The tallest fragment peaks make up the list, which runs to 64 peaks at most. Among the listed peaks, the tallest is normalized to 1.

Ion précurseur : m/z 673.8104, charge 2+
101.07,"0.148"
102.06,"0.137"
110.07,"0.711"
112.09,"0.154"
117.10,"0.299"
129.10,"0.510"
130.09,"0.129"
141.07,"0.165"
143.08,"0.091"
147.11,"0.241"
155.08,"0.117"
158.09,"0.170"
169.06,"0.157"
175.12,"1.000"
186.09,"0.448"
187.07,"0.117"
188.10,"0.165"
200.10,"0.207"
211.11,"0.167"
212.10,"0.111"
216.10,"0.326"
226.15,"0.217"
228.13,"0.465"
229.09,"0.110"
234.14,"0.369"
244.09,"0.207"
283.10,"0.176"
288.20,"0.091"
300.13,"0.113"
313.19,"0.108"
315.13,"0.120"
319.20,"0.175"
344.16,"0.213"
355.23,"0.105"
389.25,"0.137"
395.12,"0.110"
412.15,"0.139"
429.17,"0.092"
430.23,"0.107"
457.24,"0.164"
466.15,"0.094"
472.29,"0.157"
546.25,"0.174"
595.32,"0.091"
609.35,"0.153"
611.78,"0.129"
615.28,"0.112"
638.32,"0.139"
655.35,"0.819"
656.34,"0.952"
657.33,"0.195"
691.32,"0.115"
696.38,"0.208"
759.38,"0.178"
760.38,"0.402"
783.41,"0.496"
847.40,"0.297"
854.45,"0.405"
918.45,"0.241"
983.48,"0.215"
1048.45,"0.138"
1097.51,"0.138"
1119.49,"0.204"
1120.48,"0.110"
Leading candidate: ANNEASSHM[Oxidation]TLR
How sure: near certain, 99%
Close rivals: -
Modified residues: oxidation on M9
Formula: C52H87N19O21S
Monoisotopic mass: 1345.6045 Da
Error: +1.3 ppm
Share of listed intensity explained: 40%
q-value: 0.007
Measured neutral mass: 1345.606 Da
Stretches of unproven order: A1-N2, S7-M9
Peak assignments: 102.06 = immonium E, 110.07 = immonium H, 112.09 = immonium R-NH3, 158.09 = a2, 169.06 = b2-NH3, 175.12 = y1, 186.09 = b2, 283.10 = b3-NH3, 288.20 = y2, 300.13 = b3, 315.13 = int(NEA), 389.25 = y3, 412.15 = b4-NH3, 429.17 = b4, 472.29 = y4-CH4SO, 609.35 = y5-CH4SO, 696.38 = y6-CH4SO, 760.38 = y6, 783.41 = y7-CH4SO, 847.40 = y7, 854.45 = y8-CH4SO, 918.45 = y8

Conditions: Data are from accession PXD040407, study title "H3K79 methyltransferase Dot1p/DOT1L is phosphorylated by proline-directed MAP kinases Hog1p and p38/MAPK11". The sample was taken from Saccharomyces cerevisiae. Sample conditions: material: purified Dot1p protein (gel band). Digested with trypsin. Acquired on Q Exactive HF.